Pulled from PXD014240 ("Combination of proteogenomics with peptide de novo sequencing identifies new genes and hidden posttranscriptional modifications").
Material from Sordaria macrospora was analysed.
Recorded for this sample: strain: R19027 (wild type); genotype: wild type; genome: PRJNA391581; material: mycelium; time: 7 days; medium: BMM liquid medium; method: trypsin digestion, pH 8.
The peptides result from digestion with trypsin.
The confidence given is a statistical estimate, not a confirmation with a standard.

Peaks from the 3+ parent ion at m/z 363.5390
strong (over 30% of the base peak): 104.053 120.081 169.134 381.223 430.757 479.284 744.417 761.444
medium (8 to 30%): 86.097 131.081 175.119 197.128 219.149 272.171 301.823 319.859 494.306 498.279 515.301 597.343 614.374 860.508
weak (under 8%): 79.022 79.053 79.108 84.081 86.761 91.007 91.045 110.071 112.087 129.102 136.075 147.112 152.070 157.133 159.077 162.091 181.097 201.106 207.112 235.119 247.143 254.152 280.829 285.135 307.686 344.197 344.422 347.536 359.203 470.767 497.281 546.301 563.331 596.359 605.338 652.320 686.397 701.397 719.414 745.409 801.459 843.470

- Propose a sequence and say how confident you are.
  MPVFVSRPR
Estimated probability: 99%
Other contenders: nothing close

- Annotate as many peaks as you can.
  104.053 -> M immonium; 112.087 -> R-NH3 immonium; 120.081 -> F immonium; 169.134 -> int(PV-CO); 175.119 -> y1; 197.128 -> int(PV); 201.106 -> a2; 219.149 -> int(VF-CO); 247.143 -> int(VF); 272.171 -> y2; 307.686 -> y5²⁺; 319.859 -> y8³⁺; 344.197 -> int(PVF); 381.223 -> y6²⁺; 430.757 -> y7²⁺; 470.767 -> y8-NH3²⁺; 479.284 -> y8²⁺; 498.279 -> y4-NH3; 515.301 -> y4; 596.359 -> y5-H2O; 597.343 -> y5-NH3; 614.374 -> y5; 686.397 -> int(PVFVSR); 744.417 -> y6-NH3; 761.444 -> y6; 843.470 -> y7-NH3; 860.508 -> y7